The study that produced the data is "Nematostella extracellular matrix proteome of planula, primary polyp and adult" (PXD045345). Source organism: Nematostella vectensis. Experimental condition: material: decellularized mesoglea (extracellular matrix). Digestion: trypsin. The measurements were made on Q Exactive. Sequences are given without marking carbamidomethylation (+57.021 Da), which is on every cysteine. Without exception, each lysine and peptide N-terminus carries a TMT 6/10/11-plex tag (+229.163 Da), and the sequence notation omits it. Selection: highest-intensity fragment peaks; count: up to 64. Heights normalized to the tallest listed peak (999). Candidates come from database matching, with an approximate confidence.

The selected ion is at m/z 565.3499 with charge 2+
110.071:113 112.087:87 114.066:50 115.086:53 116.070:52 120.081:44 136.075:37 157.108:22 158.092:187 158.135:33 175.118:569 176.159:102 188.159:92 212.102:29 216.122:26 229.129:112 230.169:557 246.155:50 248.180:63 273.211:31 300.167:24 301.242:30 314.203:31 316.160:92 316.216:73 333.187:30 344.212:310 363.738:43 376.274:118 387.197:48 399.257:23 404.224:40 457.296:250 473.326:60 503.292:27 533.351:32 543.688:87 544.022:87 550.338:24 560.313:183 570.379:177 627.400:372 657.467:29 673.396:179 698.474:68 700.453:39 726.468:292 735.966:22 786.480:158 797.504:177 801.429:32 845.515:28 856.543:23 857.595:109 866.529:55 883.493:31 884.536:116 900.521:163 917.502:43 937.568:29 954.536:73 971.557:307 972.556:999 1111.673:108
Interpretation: NLLGVASAR (0.99)
Formula: C46[13C]4H89N14[15N]O14
Monoisotopic mass: 1128.6818 Da
Organism: Nematostella vectensis
Residues the ladder does not order: none
Annotated peaks: 175.118 is y1, 246.155 is y2, 333.187 is y3, 404.224 is y4, 503.292 is y5, 560.313 is y6, 673.396 is y7, 786.480 is y8, 344.212 is b1, 457.296 is b2, 570.379 is b3, 627.400 is b4, 726.468 is b5, 797.504 is b6, 884.536 is b7, 157.108 is y1-H2O, 158.092 is y1-NH3, 229.129 is y2-NH3, 316.160 is y3-NH3, 387.197 is y4-NH3, 866.529 is b7-H2O, 937.568 is b8-H2O, 316.216 is a1, 698.474 is a5, 856.543 is a7, 112.087 is imm R-NH3, 230.169 is tag ion